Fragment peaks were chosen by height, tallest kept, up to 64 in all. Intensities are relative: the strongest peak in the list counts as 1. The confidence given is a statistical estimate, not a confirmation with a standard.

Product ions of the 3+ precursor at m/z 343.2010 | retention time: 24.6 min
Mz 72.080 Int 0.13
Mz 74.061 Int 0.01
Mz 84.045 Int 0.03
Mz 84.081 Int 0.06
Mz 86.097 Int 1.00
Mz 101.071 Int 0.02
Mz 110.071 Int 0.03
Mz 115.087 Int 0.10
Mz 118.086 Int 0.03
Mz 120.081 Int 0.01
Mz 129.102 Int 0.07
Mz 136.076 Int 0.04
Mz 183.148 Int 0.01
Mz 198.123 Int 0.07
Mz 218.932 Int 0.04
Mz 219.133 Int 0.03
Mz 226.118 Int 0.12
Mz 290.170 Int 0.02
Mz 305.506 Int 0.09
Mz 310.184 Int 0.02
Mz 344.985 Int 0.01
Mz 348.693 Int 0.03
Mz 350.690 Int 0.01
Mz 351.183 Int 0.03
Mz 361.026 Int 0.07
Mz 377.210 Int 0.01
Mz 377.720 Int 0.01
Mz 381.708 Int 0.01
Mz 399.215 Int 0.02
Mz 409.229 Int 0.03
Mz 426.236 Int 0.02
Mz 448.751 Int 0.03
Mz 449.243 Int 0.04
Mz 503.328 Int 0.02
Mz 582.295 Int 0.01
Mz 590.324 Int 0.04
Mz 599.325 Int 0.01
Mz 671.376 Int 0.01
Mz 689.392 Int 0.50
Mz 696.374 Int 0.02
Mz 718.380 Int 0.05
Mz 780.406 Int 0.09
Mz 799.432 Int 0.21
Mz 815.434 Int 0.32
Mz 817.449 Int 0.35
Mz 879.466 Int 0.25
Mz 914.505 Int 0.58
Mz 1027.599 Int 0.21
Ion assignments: y1+ (118.086) | y2+ (219.133) | y4+ (503.328) | y6+ (689.392) | y7+ (817.449) | y7++ (409.229) | y8+ (914.505) | y8+++ (305.506) | y6-H2O+ (671.376) | y7-H2O+ (799.432) | y8-H2O++ (448.751) | y8-NH3++ (449.243) | a2+ (183.148) | int. PQ-CO (198.123) | int. PQ (226.118) | int. PQGERK (696.374) | Imm-V (72.080) | Imm-T (74.061) | Imm-E-H2O (84.045) | Imm-K-NH3 (84.081) | Imm-L/I (86.097) | Imm-Q (101.071)
Possible peptides: {"IPQGERKTV": "99%"}
Mods: none; Calculated mass: 1026.5822 Da; Explained intensity: 69%; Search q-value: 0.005; Protein: Protein SCAI (SCAI, Q8N9R8); Residues: 51-59; Precursor neutral mass: 1026.581 Da

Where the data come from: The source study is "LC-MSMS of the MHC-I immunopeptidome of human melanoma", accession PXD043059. The sample derives from Homo sapiens. Sample conditions: extract: MHC class I immunoprecipitated peptides. Enzyme: none (no digestion step). Analysis was carried out on orbitrap.